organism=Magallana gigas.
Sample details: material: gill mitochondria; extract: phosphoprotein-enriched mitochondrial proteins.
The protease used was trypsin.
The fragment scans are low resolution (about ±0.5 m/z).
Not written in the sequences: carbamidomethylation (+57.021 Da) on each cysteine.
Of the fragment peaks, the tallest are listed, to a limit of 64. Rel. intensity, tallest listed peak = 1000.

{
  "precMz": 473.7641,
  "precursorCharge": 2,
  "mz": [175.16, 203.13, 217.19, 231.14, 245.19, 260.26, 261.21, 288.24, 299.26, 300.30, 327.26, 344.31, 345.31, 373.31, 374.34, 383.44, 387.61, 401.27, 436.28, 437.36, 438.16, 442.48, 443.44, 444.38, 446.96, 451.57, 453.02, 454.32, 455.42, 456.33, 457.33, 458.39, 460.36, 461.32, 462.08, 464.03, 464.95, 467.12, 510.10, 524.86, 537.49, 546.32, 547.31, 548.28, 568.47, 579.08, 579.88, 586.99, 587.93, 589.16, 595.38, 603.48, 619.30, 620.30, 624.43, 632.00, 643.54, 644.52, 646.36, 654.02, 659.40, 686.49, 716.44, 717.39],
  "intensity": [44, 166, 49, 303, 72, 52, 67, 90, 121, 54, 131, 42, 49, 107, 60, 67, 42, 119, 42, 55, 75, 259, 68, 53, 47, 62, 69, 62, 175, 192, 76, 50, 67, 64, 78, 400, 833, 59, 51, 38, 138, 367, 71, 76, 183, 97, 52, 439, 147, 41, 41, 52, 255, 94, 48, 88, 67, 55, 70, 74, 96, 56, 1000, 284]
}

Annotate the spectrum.
261.21: y(2) +NK | 546.32: y(5) +ATL | 659.40: y(6) +L | 716.44: y(7) +G | 231.14: b(2) +TE | 288.24: b(3) +G | 401.27: b(4) +L | 686.49: b(7) +ATL | 454.32: b(5)-H2O | 203.13: a(2) | 464.95: precursor-H2O++ | 547.31: y(5) iso1 | 717.39: y(7) iso1

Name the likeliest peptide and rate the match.
TEGLATLNK
Confidence: almost certain, 98%

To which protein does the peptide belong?
Eukaryotic translation initiation factor 2 subunit 1 (A0A8W8JPT7), residues 243 to 251; number of other genes with the same peptide: 3.

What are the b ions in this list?
b2, b3, b4 and b7.

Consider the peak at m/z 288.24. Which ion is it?
For m/z 288.24, the assignment is b(3): the first 3 residues (TEG), charge 1+.

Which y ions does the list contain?
y2, y5, y6 and y7.